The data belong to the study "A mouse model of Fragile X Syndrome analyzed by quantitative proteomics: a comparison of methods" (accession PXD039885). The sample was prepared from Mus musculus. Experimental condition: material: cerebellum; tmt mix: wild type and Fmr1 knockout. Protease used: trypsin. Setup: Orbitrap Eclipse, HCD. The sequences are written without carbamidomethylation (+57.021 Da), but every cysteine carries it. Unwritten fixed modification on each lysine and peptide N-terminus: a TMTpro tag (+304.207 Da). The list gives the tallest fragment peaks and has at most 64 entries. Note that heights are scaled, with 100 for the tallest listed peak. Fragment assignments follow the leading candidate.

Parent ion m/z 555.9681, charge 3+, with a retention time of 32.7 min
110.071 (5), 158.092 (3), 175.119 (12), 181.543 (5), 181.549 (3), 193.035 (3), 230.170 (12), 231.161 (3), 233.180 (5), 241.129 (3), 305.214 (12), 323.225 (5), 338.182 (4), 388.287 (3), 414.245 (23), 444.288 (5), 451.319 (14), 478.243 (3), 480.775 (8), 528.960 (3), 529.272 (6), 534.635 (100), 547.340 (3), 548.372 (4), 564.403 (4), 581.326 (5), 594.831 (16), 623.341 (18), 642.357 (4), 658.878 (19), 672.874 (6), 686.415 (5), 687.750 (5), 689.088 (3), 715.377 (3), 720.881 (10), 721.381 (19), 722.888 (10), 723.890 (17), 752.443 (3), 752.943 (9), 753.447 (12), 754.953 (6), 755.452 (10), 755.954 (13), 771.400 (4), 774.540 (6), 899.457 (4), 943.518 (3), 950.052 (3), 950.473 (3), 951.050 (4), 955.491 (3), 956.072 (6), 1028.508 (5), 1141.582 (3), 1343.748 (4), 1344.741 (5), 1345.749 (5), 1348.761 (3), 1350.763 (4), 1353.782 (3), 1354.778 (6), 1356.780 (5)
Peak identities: y1 +R (175.119), y4 +GVM(ox) (478.243), b1++ +R (231.161), b5++ (480.775), b7++ +ID (594.831), b8++ +G (623.341), b9 +V (1344.741), b9++ (672.874), y1-NH3 (158.092), y4-CH4SO (414.245), y5-CH4SO (529.272), y6-CH4SO (642.357), y7-CH4SO (771.400), y8-CH4SO (899.457), y10-CH4SO (1141.582), b3-NH3 (686.415), b5-NH3 (943.518), precursor-CH4SO+++ (534.635), tag ion (305.214), b9 13C (1345.749)
Putative IDs:
  RLEQEIDGVM(ox)R (prob. 0.99)
Calculated mass: 1664.8840 Da; Explained intensity: 46%; Bond coverage: 6 of 10; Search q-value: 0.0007; Protein's organism: Mus musculus; Neutral mass: 1664.882 Da; Order taken from the database: L2-E5, I6-D7